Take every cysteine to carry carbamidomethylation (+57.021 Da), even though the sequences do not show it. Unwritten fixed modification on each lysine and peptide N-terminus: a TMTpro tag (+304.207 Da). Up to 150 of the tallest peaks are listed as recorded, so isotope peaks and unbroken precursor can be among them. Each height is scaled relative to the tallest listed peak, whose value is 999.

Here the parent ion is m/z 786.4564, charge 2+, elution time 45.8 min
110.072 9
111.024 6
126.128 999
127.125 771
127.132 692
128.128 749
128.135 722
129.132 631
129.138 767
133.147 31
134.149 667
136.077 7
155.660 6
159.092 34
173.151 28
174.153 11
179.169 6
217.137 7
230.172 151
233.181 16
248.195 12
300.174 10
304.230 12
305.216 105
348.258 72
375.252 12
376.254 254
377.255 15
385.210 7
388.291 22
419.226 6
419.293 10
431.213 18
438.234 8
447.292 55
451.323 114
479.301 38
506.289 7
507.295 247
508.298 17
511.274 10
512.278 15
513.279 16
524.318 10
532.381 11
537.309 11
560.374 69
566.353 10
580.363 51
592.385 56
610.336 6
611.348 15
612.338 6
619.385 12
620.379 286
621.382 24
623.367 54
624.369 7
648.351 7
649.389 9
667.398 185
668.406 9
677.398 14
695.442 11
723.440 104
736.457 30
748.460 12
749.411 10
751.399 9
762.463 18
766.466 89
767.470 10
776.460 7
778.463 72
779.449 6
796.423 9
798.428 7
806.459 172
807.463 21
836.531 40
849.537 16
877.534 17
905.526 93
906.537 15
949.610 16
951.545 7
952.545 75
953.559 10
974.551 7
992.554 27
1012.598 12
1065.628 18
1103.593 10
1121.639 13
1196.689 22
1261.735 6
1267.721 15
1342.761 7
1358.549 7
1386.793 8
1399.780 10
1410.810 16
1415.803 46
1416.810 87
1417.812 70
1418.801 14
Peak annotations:
* 126.128 = tag reporter
* 127.125 = tag reporter
* 127.132 = tag reporter
* 128.128 = tag reporter
* 128.135 = tag reporter
* 129.132 = tag reporter
* 129.138 = tag reporter
* 133.147 = tag reporter
* 134.149 = tag reporter
* 159.092 = immonium W
* 300.174 = int. LW
* 305.216 = intact tag
* 348.258 = a1
* 376.254 = b1
* 377.255 = b1 M+1
* 431.213 = int. MLW
* 451.323 = y1
* 479.301 = a2
* 507.295 = b2
* 508.298 = b2 M+1
* 524.318 = y6-H2O++
* 580.363 = y2
* 592.385 = a3
* 620.379 = b3
* 621.382 = b3 M+1
* 649.389 = y3-H2O
* 667.398 = y3
* 668.406 = y3 M+1
* 748.460 = y4-H2O
* 766.466 = y4
* 767.470 = y4 M+1
* 778.463 = a4
* 806.459 = b4
* 807.463 = b4 M+1
* 877.534 = a5
* 905.526 = b5
* 906.537 = b5 M+1
* 952.545 = y5
* 974.551 = b6-H2O
* 992.554 = b6
* 1065.628 = y6
* 1103.593 = b7-H2O
Ranking: {"AMLWVSEK": "90%"}
PTMs: only the fixed ones; Calculated monoisotopic mass: 1570.9038 Da; Mass error: -3.5 ppm; Intensity explained: 86%; Backbone bonds with an ion: 7 of 7; Source protein: ATP-dependent 6-phosphofructokinase, liver type (Pfkl, P12382); Position in protein: 682-689; Taxon: Mus musculus; Order not shown by the fragments: none
Another precursor seems to contribute: AALYIIGDK (2+), giving b2 447.292, b3 560.374, y2 566.353, y3 623.367, b4 723.440, y4 736.457, y5 849.537, b6 949.610, y6 1012.598

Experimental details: Sample from Mus musculus. Conditions of this sample: material: medial prefrontal cortex. Proteins were digested with trypsin. Instrument = Orbitrap Fusion Lumos.